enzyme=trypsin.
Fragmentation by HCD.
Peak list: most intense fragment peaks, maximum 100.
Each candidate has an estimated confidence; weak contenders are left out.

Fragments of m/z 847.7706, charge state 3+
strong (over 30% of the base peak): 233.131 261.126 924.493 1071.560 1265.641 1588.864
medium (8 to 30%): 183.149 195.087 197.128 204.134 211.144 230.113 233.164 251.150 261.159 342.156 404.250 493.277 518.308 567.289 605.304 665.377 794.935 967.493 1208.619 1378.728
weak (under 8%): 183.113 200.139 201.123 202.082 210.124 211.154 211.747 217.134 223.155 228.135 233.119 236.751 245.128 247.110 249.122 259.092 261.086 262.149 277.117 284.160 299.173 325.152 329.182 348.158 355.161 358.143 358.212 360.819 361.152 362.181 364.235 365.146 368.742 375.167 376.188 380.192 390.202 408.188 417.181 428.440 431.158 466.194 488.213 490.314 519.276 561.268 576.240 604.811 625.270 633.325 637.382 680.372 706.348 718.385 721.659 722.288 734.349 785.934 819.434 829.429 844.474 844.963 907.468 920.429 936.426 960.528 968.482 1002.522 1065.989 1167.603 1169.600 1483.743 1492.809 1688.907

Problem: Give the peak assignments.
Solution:
mz,ion
262.149,y2
567.289,y5
680.372,y6
924.493,y8
1071.560,y9
1208.619,y10
604.811,y10++
1265.641,y11
633.325,y11++
1378.728,y12
1588.864,y14
794.935,y14++
844.474,y15++
261.126,b2
348.158,b3
625.270,b5
907.468,y8-NH3
785.934,y14-H2O++
197.128,b2-CH4SO
284.160,b3-CH4SO
561.268,b5-CH4SO
233.131,a2
183.113,int. LS-H2O
183.149,int. PL-CO
195.087,int. GH
200.139,int. QV-CO
201.123,int. LS
202.082,int. SN
211.144,int. PL
217.134,int. FP-CO
228.135,int. QV
230.113,int. TQ
245.128,int. FP
329.182,int. TQV
342.156,int. GHF
358.212,int. PFI
365.146,int. SNY
466.194,int. SNYT
518.308,int. PLIGH
665.377,int. PLIGHF

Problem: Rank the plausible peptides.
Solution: M[Oxidation]LSNYTQVPLIGHFPFIASFSR (99%)
Further peaks fit a co-eluting peptide: IFEVM[Oxidation]VEGHWETVGMLFDSLGK (3+, m/z 847.41): y2 204.134, b2 261.159, b3 390.202, y4 404.250, y5 519.276, y9 967.493, y11 1167.603